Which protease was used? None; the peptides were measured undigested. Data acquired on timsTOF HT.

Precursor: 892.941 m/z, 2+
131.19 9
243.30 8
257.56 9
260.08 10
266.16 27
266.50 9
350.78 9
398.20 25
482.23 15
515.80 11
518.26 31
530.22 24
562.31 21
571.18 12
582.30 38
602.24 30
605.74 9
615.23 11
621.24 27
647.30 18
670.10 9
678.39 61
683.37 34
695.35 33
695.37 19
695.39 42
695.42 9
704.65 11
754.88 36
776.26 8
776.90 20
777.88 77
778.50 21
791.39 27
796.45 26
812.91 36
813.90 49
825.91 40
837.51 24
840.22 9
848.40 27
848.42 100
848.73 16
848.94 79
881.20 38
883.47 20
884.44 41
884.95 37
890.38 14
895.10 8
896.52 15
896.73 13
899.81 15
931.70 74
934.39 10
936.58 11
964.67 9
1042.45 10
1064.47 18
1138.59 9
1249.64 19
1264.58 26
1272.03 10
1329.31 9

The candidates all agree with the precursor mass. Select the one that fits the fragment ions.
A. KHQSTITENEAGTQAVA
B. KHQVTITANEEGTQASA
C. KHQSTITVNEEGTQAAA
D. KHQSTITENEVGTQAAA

C; KHQSTITVNEEGTQAAA.

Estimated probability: 0.99
Interpreted peaks: {"848.42": "b16++", "695.39": "b6", "884.44": "p-NH3++", "582.30": "b5", "812.91": "b15++", "518.26": "y6", "266.16": "b2", "1249.64": "b11-H2O", "647.30": "y7", "890.38": "y9", "1138.59": "b10"}